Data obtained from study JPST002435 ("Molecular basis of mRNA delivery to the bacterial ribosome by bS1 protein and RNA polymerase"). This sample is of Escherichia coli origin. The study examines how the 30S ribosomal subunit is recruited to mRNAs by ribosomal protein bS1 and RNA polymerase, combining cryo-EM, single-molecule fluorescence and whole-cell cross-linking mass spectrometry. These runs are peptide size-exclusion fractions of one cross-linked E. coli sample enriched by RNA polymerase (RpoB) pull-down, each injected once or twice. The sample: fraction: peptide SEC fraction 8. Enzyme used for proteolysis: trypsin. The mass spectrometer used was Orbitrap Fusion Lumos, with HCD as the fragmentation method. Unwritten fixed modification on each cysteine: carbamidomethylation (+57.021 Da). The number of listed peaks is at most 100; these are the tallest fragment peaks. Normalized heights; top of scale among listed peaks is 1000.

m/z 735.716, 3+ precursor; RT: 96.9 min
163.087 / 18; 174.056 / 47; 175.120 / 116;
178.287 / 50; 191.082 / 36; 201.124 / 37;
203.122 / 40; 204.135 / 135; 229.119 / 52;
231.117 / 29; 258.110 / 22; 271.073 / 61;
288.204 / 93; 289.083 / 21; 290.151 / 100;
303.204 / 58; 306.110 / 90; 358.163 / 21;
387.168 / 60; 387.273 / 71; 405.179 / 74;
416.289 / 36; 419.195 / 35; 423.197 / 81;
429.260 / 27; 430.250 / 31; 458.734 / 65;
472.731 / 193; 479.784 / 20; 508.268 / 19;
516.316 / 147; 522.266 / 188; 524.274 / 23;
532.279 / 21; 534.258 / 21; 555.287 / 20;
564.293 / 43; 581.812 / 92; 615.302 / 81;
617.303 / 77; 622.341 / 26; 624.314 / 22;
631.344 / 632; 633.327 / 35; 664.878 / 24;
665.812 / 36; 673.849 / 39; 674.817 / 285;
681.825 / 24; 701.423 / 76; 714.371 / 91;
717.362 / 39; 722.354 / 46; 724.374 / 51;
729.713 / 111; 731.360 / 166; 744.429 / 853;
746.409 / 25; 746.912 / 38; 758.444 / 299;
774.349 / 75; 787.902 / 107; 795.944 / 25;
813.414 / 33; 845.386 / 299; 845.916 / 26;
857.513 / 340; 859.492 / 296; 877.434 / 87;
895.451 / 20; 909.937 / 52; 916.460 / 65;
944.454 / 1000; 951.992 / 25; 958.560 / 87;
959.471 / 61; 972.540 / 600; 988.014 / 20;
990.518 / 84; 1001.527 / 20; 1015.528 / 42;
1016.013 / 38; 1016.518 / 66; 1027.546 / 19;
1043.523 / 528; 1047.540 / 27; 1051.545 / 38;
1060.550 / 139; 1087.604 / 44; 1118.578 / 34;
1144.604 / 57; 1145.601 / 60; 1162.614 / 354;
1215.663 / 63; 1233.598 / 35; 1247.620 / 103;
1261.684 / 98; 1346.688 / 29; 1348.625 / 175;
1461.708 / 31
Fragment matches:
944.454 → b8
744.429 → y6
631.344 → y5
972.540 → y8
1043.523 → b9
1162.614 → y9
857.513 → y7
845.386 → b7
674.817 → b11(2+)
472.731 → b8(2+)
522.266 → b9(2+)
1348.625 → b11
731.360 → b12(2+)
516.316 → y4
175.120 → y1
729.713 → p-H2O(3+)
787.902 → b13(2+)
290.151 → internal-VW[Trp->Kynurenin]
1261.684 → y10
288.204 → y2
581.812 → y9(2+)
306.110 → internal-W[Trp->Kynurenin]D
423.197 → b7(2+)
617.303 → b10(2+)
774.349 → b6
405.179 → internal-VW[Trp->Kynurenin]D
387.273 → y3
1016.518 → b17(2+) isotope
916.460 → a8
959.471 → b16(2+)
1145.601 → y9-H2O isotope
1144.604 → y9-H2O
229.119 → internal-VE
909.937 → b15(2+)
722.354 → b12-H2O(2+)
1015.528 → a9
203.122 → a2
1016.013 → b17(2+)
201.124 → internal-VE-CO
665.812 → b11-H2O(2+)
419.195 → internal-W[Trp->Kynurenin]DI
1233.598 → b10
1461.708 → b12
231.117 → b2
429.260 → y7(2+)
622.341 → y10-H2O(2+)
358.163 → internal-LDE
532.279 → internal-W[Trp->Kynurenin]DIL
988.014 → y16(2+)
Call: MVEREEAVVW[Trp->Kynurenin]DILDEVIR [good, 90%]
Modifications: oxidation to kynurenine on W10 | Chemical formula: C96H157N25O32S | Calculated monoisotopic mass: 2204.1147 Da | Intensity explained: 73% | Protein: DNA-directed RNA polymerase subunit beta' (rpoC, P0A8T8) | Protein positions: 400-417 | Species: Escherichia coli | Neutral mass: 2204.126 Da | Order not shown by the fragments: M1-V2, E3-E6